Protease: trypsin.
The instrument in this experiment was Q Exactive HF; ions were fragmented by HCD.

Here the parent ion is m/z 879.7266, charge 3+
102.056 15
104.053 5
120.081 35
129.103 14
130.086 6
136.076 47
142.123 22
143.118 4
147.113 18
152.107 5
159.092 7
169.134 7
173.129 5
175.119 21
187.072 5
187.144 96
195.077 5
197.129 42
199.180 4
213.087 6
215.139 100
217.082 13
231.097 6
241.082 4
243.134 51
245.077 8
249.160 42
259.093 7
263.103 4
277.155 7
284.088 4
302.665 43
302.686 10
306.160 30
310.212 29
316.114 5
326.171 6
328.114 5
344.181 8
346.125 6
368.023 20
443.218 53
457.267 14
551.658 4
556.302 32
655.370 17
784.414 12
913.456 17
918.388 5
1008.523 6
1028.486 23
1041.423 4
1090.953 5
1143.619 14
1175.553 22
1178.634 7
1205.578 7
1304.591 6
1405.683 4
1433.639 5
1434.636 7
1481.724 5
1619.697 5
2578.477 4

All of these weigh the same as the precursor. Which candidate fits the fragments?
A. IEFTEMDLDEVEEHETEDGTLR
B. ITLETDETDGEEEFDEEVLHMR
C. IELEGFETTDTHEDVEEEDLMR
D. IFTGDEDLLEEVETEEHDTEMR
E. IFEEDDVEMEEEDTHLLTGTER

B = ITLETDETDGEEEFDEEVLHMR.

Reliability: confident
Peak assignments: {"175.119": "y1", "306.160": "y2", "443.218": "y3", "556.302": "y4", "655.370": "y5", "784.414": "y6", "913.456": "y7", "1028.486": "y8", "1175.553": "y9", "1304.591": "y10", "1433.639": "y11", "1619.697": "y13", "918.388": "y15^2", "1090.953": "y18^2", "215.139": "b2", "457.267": "b4", "197.129": "b2-18", "310.212": "b3-18", "187.144": "a2", "187.072": "int(GE)", "213.087": "int(ET-18)", "217.082": "int(TD)", "231.097": "int(ET)", "241.082": "int(EE-18)", "243.134": "int(LE)", "245.077": "int(DE)", "259.093": "int(EE)", "263.103": "int(FD)", "316.114": "int(GEE)", "326.171": "int(TLE-18)", "328.114": "int(ETD-18)", "344.181": "int(TLE)", "346.125": "int(ETD)", "102.056": "immonium E", "104.053": "immonium M", "120.081": "immonium F", "1434.636": "y11 isotope"}